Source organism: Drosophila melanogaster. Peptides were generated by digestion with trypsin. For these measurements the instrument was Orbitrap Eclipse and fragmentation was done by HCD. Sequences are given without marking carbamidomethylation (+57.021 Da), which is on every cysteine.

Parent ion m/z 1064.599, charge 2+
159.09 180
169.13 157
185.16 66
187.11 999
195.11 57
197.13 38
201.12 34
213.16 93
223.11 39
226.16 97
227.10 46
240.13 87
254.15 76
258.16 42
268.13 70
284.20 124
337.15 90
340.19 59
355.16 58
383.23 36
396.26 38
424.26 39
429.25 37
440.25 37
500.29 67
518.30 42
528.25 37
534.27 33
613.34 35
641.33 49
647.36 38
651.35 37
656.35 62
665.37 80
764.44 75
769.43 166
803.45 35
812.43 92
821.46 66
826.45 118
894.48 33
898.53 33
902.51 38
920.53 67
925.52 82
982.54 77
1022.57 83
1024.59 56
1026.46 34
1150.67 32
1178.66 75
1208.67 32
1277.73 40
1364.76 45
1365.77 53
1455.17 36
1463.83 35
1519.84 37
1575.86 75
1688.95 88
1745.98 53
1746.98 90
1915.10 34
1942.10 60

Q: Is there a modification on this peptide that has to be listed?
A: Modifications to report: none.

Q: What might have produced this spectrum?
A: LVAFSFVGVKPEIMGIGPVPA
ID confidence: 99%

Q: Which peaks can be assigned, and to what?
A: 169.13: PV-CO internal; 185.16: a(2); 187.11: y(2); 197.13: PV internal; 213.16: b(2); 226.16: KP internal; 227.10: PE internal; 254.15: GPV internal; 284.20: b(3); 340.19: PEI internal; 383.23: y(4); 440.25: y(5); 500.29: b(5)-H2O; 518.30: b(5); 528.25: PEIMG internal; 641.33: PEIMGI internal; 647.36: b(6)-H2O; 665.37: b(6); 764.44: b(7); 803.45: b(8)-H2O; 821.46: b(8); 902.51: b(9)-H2O; 920.53: b(9); 1208.67: y(12); 1364.76: y(14); 1365.77: y(14) isotope; 1463.83: y(15); 1575.86: b(15); 1688.95: b(16); 1745.98: b(17); 1746.98: b(17) isotope; 1942.10: b(19)

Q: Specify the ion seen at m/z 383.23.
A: The ion y(4) accounts for m/z 383.23: the last 4 residues (PVPA), charge 1+.